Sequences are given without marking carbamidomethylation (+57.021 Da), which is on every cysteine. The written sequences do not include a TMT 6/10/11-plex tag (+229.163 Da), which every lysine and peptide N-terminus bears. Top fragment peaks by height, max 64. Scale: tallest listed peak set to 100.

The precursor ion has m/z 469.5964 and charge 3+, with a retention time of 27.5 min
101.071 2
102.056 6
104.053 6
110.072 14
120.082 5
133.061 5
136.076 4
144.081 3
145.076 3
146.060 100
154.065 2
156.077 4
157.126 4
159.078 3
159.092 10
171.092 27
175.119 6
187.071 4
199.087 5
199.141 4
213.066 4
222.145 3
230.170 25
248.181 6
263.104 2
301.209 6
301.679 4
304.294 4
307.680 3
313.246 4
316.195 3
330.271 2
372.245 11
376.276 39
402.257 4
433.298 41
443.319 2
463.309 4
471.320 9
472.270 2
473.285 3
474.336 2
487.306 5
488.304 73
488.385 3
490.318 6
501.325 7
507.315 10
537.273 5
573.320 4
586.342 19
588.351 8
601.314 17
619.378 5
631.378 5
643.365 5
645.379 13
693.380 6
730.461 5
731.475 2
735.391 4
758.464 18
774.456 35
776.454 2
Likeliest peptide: NAGEIGEMK (very likely)
Modifications: only the fixed ones; Molecular formula: C54[13C]8H105N13[15N]2O19S; Monoisotopic mass: 1405.7641 Da; Error: +2.3 ppm; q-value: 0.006; Organism: Rattus norvegicus; Measured neutral mass: 1405.767 Da; Order taken from the database: N1-G3, G6-E7
Peak labels:
102.056 → immonium E
104.053 → immonium M
230.170 → tag ion
376.276 → y1
472.270 → b3
507.315 → y2
573.320 → a4
601.314 → b4
693.380 → y4

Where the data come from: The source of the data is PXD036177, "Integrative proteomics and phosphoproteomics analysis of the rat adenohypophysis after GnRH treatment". The sample originates from Rattus norvegicus. The sample: material: adenohypophysis; multiplexed conditions: negative control and GnRH (gonadorelin) treated. Cleaved with trypsin. Acquired on Q Exactive HF with HCD.